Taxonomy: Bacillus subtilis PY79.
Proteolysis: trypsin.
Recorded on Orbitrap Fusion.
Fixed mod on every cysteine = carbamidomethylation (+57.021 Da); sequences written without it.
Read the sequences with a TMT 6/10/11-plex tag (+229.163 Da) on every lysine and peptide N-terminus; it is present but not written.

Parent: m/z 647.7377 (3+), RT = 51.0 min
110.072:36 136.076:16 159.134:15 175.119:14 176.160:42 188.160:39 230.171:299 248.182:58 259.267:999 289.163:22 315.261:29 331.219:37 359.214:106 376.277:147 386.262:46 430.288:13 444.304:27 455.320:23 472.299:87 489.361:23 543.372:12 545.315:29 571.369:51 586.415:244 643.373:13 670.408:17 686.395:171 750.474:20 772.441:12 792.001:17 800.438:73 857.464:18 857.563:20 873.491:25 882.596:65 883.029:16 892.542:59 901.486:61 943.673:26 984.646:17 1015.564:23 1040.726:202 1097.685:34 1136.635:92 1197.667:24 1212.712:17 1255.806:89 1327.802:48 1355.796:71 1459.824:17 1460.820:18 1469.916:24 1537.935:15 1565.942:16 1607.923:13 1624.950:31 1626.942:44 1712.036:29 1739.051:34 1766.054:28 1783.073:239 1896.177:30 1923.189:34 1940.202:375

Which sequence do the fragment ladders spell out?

The 3+ precursor at m/z 647.7377 corresponds to a neutral mass of 1940.191 Da.

Starting from water plus a proton (19.018), the y series reads from the C-terminus:
y1 376.277: +357.259 = K(+229.16)
y2 489.361: +113.084 = L/I
y3 586.415: +97.054 = P
y4 943.673: +357.258 = K(+229.16)
y5 1040.726: +97.053 = P
y(n) 1469.916: +429.190 = a stretch of undetermined residues
From: last y ion; to: whole peptide (MH+); difference: 471.28 = a gap that may be E + L/I, or N + Q, after taking off the terminal +229.16 (this step gives no order)

From a start of one proton (1.007), the b ions read from the N-terminal end:
b1 359.214: +358.207 = E with the terminal +229.16
b2 472.299: +113.085 = L/I
b3 571.369: +99.070 = V
b4 686.395: +115.026 = D
b5 800.438: +114.043 = N
b6 901.486: +101.048 = T
b8 1355.796: +454.310 = a gap that may be K(+229.16) + P (this step gives no order)
b10 1565.942: +210.146 = a gap that may be L/I + P (this step gives no order)
Taking water and the last b ion from MH+ leaves 357.25 = K(+229.16)

ELVDNTPKPLK, calculated mass 1940.191 Da, is the peptide that was matched. Note that the steps do not separate L from I.

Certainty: 99%
Peak annotations:
y1 +K: 376.277
y2 +L: 489.361
y3 +P: 586.415
y4 +K: 943.673
y5 +P: 1040.726
y9: 1469.916
y10++ +L: 792.001
b1 +E: 359.214
b2 +L: 472.299
b3 +V: 571.369
b4 +D: 686.395
b5 +N: 800.438
b6 +T: 901.486
b8 +PK: 1355.796
b10 +PL: 1565.942
a1: 331.219
a2: 444.304
a3: 543.372
a5: 772.441
a6: 873.491
a8: 1327.802
a10: 1537.935
int. NTPK: 670.408
intact tag: 230.171